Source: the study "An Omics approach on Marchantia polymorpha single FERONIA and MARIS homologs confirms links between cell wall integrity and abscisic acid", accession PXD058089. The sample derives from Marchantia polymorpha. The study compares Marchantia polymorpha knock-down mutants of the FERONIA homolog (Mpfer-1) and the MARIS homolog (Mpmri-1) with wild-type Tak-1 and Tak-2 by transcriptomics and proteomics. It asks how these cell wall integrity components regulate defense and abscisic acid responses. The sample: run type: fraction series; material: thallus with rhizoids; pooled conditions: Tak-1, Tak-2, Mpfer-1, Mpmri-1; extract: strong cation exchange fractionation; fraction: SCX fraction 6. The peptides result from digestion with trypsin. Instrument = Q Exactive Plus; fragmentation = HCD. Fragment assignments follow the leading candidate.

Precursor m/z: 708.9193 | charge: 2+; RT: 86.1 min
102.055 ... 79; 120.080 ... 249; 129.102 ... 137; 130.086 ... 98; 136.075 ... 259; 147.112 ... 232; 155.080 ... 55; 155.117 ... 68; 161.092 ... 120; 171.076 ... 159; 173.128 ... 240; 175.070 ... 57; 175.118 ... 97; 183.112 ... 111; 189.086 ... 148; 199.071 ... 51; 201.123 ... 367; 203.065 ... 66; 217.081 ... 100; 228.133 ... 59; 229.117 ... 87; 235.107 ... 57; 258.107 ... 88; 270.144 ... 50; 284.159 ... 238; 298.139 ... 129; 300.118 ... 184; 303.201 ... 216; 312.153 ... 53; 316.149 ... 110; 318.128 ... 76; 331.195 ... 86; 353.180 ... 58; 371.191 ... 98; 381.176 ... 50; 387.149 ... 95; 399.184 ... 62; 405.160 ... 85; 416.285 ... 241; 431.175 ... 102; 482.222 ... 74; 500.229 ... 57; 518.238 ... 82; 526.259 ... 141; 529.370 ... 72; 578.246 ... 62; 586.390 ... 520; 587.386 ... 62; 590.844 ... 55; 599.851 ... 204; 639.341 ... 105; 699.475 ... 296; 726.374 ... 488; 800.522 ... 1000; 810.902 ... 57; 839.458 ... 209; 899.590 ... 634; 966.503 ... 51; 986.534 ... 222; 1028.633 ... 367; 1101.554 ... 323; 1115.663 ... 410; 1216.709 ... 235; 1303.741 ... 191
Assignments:
y1	147.112
y3	303.201
y4	416.285
y5	529.370
y6	586.390
y7	699.475
y8	800.522
y9	899.590
y10	1028.633
y11	1115.663
y12	1216.709
y13	1303.741
b2	201.123
y1-H2O	129.102
y1-NH3	130.086
y12-H2O 2+	599.851
b2-H2O	183.112
b3-H2O	284.159
b4-H2O	371.191
b5-H2O	500.229
a2	173.128
internal-ST-CO	161.092
internal-ST-H2O	171.076
internal-ST	189.086
internal-SE-H2O	199.071
internal-SE	217.081
internal-EV	229.117
internal-SEV-H2O	298.139
internal-TSE-H2O	300.118
internal-SEV	316.149
internal-TSE	318.128
internal-STSE	405.160
immonium E	102.055
Candidates:
#1 LSTSEVTLGILGVK (firm, 99%)
Modified residues: none; Calculated monoisotopic mass: 1415.8235 Da; Matched intensity: 67%; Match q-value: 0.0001; Residues the ladder does not order: G12-V13